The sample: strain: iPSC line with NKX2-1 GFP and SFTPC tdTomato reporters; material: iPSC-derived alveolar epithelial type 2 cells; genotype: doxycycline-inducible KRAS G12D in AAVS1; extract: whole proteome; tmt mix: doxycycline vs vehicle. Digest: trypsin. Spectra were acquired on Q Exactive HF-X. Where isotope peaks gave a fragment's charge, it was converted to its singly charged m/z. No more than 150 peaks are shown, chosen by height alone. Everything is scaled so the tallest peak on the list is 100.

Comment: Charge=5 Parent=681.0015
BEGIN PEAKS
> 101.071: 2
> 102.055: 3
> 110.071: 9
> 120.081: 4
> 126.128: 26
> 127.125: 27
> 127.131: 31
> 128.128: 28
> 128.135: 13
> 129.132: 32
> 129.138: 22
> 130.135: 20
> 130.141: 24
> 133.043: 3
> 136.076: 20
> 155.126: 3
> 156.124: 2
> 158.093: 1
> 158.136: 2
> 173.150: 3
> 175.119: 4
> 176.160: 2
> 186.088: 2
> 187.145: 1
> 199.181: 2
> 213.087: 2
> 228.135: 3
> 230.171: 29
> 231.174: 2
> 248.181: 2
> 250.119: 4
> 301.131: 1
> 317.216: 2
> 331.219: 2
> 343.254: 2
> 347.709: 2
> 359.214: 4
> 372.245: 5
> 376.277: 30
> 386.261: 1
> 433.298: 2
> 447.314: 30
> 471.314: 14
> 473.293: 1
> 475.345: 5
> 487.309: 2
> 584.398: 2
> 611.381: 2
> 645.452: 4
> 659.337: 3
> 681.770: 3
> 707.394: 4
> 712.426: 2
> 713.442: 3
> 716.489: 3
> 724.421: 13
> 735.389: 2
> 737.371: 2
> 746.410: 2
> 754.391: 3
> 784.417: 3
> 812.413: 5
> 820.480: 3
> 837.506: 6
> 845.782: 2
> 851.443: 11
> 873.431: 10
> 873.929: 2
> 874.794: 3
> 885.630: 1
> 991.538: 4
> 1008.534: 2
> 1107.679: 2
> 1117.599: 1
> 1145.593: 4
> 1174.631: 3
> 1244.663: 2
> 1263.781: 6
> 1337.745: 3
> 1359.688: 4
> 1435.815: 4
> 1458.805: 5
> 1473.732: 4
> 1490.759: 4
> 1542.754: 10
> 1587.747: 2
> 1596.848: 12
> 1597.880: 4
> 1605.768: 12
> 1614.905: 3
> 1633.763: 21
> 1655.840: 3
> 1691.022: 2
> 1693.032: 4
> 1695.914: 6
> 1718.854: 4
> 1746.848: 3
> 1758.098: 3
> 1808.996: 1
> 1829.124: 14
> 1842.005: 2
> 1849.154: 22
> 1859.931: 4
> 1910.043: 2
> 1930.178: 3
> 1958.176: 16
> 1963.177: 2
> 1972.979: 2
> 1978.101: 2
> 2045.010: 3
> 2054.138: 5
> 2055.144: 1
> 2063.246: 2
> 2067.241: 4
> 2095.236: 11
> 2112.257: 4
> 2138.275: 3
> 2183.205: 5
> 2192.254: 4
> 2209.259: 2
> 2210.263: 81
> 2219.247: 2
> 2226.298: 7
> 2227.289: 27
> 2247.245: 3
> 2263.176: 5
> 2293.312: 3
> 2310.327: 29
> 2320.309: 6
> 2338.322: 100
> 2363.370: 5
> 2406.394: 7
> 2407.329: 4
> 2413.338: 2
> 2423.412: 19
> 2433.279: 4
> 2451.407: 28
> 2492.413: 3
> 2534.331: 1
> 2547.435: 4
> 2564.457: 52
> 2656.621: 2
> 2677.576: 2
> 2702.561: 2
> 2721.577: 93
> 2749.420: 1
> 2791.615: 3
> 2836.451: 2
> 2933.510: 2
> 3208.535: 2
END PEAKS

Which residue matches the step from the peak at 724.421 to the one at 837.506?
The separation is 113.085, consistent with leucine or isoleucine (L/I) at residue mass 113.084.

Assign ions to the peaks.
376.277 (y1 +K[TMT6plex]) | 447.314 (y2 +A) | 724.421 (y4 +NY) | 837.506 (y5 +L) | 343.254 (b1 +[TMT6plex]-L) | 471.314 (b2 +Q) | 584.398 (b3 +I) | 713.442 (b4 +E) | 1758.098 (b9) | 1829.124 (b10 +A) | 1958.176 (b11 +E) | 2095.236 (b12 +H) | 2210.263 (b13 +D) | 2338.322 (b14 +Q) | 2451.407 (b15 +L) | 2677.576 (b17 +LL) | 2791.615 (b18 +N) | 707.394 (y4-NH3) | 820.480 (y5-NH3) | 2192.254 (b13-H2O) | 2320.309 (b14-H2O) | 1930.178 (a11) | 2067.241 (a12) | 2310.327 (a14) | 2423.412 (a15) | 228.135 (internal-LN) | 101.071 (Imm-Q) | 102.055 (Imm-E) | 110.071 (Imm-H) | 133.043 (Imm-C(cam)) | 136.076 (Imm-Y) | 230.171 (cleaved tag) | 126.128 (tag reporter) | 127.125 (tag reporter) | 127.131 (tag reporter) | 128.128 (tag reporter) | 128.135 (tag reporter) | 129.132 (tag reporter) | 129.138 (tag reporter) | 130.135 (tag reporter) | 130.141 (tag reporter) | 231.174 (cleaved tag M+1)

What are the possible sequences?
1. [TMT6plex]-LQIELGK[TMT6plex]C[Carbamidomethyl]K[TMT6plex]AEHDQLLLNYAK[TMT6plex] (confidence 0.99)

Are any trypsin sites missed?
n = 2; after K7 and K9.

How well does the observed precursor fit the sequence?
A theoretical m/z of 681.0017 puts the error at -0.4 ppm.

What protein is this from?
Lamin-B1 (LMNB1, P20700), residues 103 to 123.

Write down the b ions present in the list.
b1, b2, b3, b4, b9, b10, b11, b12, b13, b14, b15, b17 and b18.